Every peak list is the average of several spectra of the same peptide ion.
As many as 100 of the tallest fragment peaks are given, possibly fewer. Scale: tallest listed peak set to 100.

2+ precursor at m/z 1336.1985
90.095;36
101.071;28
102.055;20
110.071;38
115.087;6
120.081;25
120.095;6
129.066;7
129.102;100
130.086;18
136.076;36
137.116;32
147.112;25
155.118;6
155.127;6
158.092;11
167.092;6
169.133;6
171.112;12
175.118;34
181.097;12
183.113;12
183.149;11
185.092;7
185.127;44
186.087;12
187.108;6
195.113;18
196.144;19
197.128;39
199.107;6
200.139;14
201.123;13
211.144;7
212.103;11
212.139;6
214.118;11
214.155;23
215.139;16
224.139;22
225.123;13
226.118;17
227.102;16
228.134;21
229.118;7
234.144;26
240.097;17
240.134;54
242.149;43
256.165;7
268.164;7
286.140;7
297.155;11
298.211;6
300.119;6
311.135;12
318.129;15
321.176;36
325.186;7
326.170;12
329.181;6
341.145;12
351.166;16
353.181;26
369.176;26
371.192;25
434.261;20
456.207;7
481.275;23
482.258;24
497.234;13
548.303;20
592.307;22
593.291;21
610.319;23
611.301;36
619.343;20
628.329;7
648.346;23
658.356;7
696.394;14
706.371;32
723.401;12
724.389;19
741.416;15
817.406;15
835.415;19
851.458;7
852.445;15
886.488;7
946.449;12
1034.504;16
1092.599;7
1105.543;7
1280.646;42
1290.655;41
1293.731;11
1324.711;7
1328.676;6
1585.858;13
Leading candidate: QLEKELQQLKEQAAAQESANLSSK
Confidence: near certain, 99%
Close rivals: nothing close
Modifications: none; Elemental formula: C112H191N33O42; Theoretical neutral mass: 2670.3824 Da; Matched intensity: 42%; Backbone bonds with an ion: 14 of 23; Organism: Escherichia coli
Ions assigned: 101.071: a1; 102.055: imm(E); 129.102: y1-H2O; 130.086: y1-NH3; 147.112: y1; 214.118: internal AAA; 214.155: a2; 224.139: b2-H2O; 225.123: b2-NH3; 234.144: y2; 242.149: b2; 321.176: y3; 353.181: b3-H2O; 371.192: b3; 434.261: y4; 481.275: b4-H2O; 482.258: b4-NH3; 548.303: y5; 610.319: b5-H2O; 611.301: b5-NH3; 619.343: y6; 628.329: b5; 706.371: y7; 723.401: b6-H2O; 724.389: b6-NH3; 741.416: b6; 817.406: y8-H2O; 835.415: y8; 851.458: b7-H2O; 852.445: b7-NH3; 946.449: y9-NH3; 1034.504: y10; 1092.599: b9-H2O; 1105.543: y11

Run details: Source organism: Escherichia coli. Fragment ions were generated by HCD.